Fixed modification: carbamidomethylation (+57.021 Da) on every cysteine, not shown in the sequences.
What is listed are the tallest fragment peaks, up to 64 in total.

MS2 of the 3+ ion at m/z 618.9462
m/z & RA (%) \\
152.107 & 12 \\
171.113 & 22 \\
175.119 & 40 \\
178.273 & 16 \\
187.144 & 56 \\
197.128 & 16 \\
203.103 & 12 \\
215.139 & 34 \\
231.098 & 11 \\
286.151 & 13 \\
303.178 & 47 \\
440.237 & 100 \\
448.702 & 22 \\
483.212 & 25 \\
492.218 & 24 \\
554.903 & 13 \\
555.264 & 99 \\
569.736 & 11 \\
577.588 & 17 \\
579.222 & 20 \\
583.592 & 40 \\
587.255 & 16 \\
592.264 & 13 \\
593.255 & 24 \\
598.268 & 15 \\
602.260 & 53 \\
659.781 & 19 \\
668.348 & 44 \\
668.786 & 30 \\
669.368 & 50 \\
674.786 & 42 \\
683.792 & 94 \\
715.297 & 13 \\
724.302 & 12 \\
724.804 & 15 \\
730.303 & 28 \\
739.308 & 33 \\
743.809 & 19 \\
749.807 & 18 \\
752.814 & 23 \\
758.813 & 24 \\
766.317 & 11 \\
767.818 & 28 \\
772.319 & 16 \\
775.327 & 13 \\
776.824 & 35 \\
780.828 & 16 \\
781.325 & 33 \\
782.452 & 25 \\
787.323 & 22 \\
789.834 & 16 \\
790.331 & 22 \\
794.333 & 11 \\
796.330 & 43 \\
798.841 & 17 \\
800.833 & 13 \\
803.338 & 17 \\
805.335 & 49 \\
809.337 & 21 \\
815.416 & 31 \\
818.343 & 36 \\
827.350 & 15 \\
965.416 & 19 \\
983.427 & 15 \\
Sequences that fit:
* LTTEYGYSTFIDHQR with an aluminium ion in place of three protons (+23.958 Da) (unlocalised), 90%
Protein match: DNA replication licensing factor MCM3 (MCM3, P24279); Protein positions: 241-255; Protein's organism: Saccharomyces cerevisiae; Measured neutral mass: 1853.817 Da
Annotated peaks:
m/z 175.119: y1
m/z 187.144: a2
m/z 197.128: b2-H2O
m/z 215.139: b2
m/z 286.151: y2-NH3
m/z 303.178: y2
m/z 440.237: y3
m/z 555.264: y4
m/z 668.348: y5
m/z 767.818: b13-H2O++
m/z 776.824: b13++
m/z 815.416: y6

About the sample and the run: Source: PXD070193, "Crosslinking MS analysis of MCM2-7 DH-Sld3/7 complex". Taxon: Saccharomyces cerevisiae. Recorded for this sample: run type: fraction series; material: purified MCM2-7 double hexamer-Sld3/Sld7 protein complex; treatment: BS3 crosslinking; dose: 5 mM BS3; extract: tryptic peptides, size exclusion enriched crosslinked peptides; fraction: SEC fraction 10. For digestion, trypsin was used. The spectra were recorded on Orbitrap Fusion Lumos.